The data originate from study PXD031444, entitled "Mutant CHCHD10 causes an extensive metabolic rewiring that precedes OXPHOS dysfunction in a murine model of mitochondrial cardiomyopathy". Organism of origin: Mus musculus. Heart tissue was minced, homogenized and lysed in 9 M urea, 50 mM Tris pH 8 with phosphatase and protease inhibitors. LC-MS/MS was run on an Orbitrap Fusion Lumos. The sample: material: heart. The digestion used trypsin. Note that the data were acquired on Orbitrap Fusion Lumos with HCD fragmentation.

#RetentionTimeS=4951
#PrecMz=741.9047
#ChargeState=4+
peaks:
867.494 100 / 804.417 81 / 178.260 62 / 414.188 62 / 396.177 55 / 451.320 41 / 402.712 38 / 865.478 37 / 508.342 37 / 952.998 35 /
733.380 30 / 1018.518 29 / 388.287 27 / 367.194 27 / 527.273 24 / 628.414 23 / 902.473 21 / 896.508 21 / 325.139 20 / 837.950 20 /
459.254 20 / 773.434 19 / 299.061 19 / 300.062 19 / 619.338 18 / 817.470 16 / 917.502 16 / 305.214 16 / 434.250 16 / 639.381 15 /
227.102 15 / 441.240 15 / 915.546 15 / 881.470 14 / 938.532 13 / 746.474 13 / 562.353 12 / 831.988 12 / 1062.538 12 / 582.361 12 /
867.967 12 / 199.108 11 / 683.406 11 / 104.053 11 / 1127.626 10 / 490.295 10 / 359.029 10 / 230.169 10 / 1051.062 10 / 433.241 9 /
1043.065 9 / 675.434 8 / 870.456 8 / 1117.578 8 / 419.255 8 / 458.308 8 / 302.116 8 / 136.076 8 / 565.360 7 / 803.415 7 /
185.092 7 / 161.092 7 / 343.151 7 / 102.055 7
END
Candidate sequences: {"[TMTpro]-NAENAIEALK[TMTpro]EYEPEM[Oxidation]GK[TMTpro]": "95%"}
Calculated monoisotopic mass: 2963.5732 Da
Error: +5.6 ppm
Matched intensity: 31%
Cleavages seen: 13 of 17
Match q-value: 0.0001
Observed mass: 2963.590 Da
Residues whose order the peaks leave open: E7-A8, Y12-E13, P14-M16
Peaks accounted for:
451.32	y1
508.34	y2
881.47	y5
441.24	y5++
867.97	y9++
419.26	b1
490.30	b2
619.34	b3
733.38	b4
804.42	b5
917.50	b6
1117.58	b8
831.99	b10++
896.51	b11++
817.47	y5-CH4SO
675.43	int(LK[TMTpro]E)
746.47	int(EALK[TMTpro])
102.06	imm E
104.05	imm M
136.08	imm Y
305.21	cleaved tag